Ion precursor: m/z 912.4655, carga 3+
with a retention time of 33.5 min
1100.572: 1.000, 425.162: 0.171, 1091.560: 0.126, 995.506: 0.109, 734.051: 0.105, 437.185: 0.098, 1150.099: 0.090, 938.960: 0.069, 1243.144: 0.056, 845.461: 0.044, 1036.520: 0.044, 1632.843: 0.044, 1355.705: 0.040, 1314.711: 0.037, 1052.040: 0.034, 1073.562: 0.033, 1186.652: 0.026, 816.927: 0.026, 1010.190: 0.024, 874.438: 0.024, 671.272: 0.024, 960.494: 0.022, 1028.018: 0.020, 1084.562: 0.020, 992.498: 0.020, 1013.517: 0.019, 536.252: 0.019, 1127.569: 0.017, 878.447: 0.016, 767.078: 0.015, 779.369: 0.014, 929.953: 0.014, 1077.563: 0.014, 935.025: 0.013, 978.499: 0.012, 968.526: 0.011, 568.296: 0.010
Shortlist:
- SYWVPLIEDSCKQILDAARNTNAK 99%
Mods: none
Molecular formula: C120H191N33O38S
Mass error: -0.1 ppm
Matched intensity: 76%
Backbone bonds with an ion: 13 of 23
Order taken from the database: S1-Y2, S10-K12, A17-K24
Peak labels:
* 845.461 = y8+
* 960.494 = y9+
* 1073.562 = y10+
* 1186.652 = y11+
* 1314.711 = y12+
* 1632.843 = y15+
* 816.927 = y15++
* 874.438 = y16++
* 938.960 = y17++
* 995.506 = y18++
* 1052.040 = y19++
* 1100.572 = y20++
* 1150.099 = y21++
* 767.078 = y21+++
* 1243.144 = y22++
* 437.185 = b3+
* 536.252 = b4+
* 929.953 = y17-H2O++
* 1091.560 = y20-H2O++
* 568.296 = int(PLIED)

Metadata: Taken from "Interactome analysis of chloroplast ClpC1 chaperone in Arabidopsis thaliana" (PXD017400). Organism: Arabidopsis thaliana. Conditions of this sample: material: rosette leaf, StrepTactin affinity eluate. Digestion enzyme: trypsin. The instrument was Q Exactive.